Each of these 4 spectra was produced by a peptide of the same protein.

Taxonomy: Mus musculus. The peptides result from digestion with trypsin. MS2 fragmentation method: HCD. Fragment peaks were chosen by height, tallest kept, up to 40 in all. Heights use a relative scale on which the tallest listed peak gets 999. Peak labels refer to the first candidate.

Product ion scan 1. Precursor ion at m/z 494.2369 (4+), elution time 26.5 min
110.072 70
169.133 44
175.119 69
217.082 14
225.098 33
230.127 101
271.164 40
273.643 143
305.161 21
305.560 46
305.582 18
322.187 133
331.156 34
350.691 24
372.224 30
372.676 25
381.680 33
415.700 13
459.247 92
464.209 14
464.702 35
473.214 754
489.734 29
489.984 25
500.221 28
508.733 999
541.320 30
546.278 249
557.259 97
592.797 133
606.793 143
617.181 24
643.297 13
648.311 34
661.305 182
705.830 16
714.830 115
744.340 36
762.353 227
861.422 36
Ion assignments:
  175.119 y1
  322.187 y2
  459.247 y3
  230.127 y3^2
  546.278 y4
  273.643 y4^2
  661.305 y5
  331.156 y5^2
  762.353 y6
  381.680 y6^2
  861.422 y7
  541.320 b4
  271.164 b4^2
  415.700 b6^2
  473.214 b7^2
  508.733 b8^2
  557.259 b9^2
  606.793 b10^2
  714.830 b12^2
  305.161 y2-NH3
  643.297 y5-H2O
  744.340 y6-H2O
  372.676 y6-H2O^2
  464.209 b7-H2O^2
  464.702 b7-NH3^2
  500.221 b8-NH3^2
  648.311 b11-H2O^2
  705.830 b12-H2O^2
  489.734 p-H2O^4
  489.984 p-NH3^4
  217.082 TD internal
  225.098 SH internal
  110.072 immonium H
Top candidate: RLRDC[Carbamidomethyl]EDAPVTDSHFR 0.99

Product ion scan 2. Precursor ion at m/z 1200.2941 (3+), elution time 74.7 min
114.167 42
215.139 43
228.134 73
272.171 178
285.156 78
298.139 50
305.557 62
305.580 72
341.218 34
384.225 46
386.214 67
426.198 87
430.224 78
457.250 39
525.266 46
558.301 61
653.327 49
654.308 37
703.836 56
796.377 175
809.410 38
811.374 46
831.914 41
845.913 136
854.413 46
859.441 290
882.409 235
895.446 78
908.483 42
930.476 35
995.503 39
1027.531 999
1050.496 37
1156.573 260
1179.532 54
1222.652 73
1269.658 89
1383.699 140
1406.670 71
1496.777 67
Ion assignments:
  272.171 y2
  386.214 y3
  457.250 y4
  558.301 y5
  859.441 y8
  430.224 y8^2
  930.476 y9
  1027.531 y10
  1156.573 y11
  1269.658 y12
  1383.699 y13
  1496.777 y14
  811.374 b7
  882.409 b8
  1050.496 b10
  1179.532 b11
  654.308 b12^2
  1406.670 b13
  703.836 b13^2
  796.377 b15^2
  845.913 b16^2
  895.446 b17^2
  995.503 b19^2
  854.413 a8
  215.139 TL internal
  228.134 QV internal
  285.156 VQG internal
  298.139 PAE internal
  341.218 LLN internal
  384.225 VQGV internal
  426.198 PAEQ internal
  525.266 PAEQV internal
  653.327 PAEQVQ internal
Top candidate: AYGTDRFAPAEQVQGVVVTLLNLEPAPGFTANPR 0.99

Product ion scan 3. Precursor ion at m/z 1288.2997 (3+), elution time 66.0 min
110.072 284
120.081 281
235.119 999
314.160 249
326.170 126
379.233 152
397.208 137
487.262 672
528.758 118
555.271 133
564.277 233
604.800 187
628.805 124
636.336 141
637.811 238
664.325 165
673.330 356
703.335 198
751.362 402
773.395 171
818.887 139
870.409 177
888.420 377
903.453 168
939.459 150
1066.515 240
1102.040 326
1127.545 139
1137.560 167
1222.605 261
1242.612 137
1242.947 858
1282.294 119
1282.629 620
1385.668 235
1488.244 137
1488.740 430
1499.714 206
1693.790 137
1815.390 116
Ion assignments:
  487.262 y4
  703.335 y6
  903.453 y8
  1066.515 y9
  1222.605 y11
  1385.668 y12
  1499.714 y13
  818.887 y14^2
  1693.790 y15
  939.459 y17^2
  1102.040 y20^2
  1137.560 y21^2
  1488.244 y28^2
  1242.612 y36^3
  235.119 b2
  773.395 b8
  888.420 b9
  528.758 b11^2
  1127.545 b12
  564.277 b12^2
  637.811 b13^2
  673.330 b14^2
  314.160 b3-H2O
  870.409 b9-H2O
  555.271 b12-H2O^2
  628.805 b13-H2O^2
  664.325 b14-H2O^2
  1282.294 p-H2O^3
  1282.629 p-NH3^3
  326.170 PLD internal
  379.233 PPLA internal
  397.208 APLD internal
  110.072 immonium H
  120.081 immonium F
  1488.740 y28^2 iso1
Top candidate: HPPLAAADDPAAFAMLAPLDALGHNYGVYTVTDQSPR 0.99

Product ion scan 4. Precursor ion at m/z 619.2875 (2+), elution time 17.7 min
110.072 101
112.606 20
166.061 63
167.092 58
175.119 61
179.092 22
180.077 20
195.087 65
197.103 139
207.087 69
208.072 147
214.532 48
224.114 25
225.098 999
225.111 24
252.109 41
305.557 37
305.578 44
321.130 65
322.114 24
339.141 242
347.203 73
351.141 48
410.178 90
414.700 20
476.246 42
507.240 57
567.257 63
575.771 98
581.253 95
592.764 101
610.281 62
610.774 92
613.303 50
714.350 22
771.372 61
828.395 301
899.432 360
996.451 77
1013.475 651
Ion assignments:
  175.119 y1
  347.203 y3
  476.246 y4
  613.303 y5
  714.350 y6
  771.372 y7
  828.395 y8
  414.700 y8^2
  899.432 y9
  1013.475 y10
  507.240 y10^2
  575.771 y11^2
  225.098 b2
  339.141 b3
  410.178 b4
  996.451 y10-NH3
  567.257 y11-NH3^2
  207.087 b2-H2O
  321.130 b3-H2O
  322.114 b3-NH3
  197.103 a2
  610.281 p-H2O^2
  610.774 p-NH3^2
  224.114 HN-CO internal
  252.109 HN internal
  110.072 immonium H
Top candidate: SHNAGGTHEATR 0.99

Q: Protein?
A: Cartilage intermediate layer protein 2 (Cilp2, D3Z7H8).

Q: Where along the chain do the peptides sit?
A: AYGTDRFAPAEQVQGVVVTLLNLEPAPGFTANPR (749-782), RLRDCEDAPVTDSHFR (889-904), SHNAGGTHEATR (961-972), HPPLAAADDPAAFAMLAPLDALGHNYGVYTVTDQSPR (1040-1076).

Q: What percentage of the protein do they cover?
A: Coverage by residue: 99 of 1162 (9%).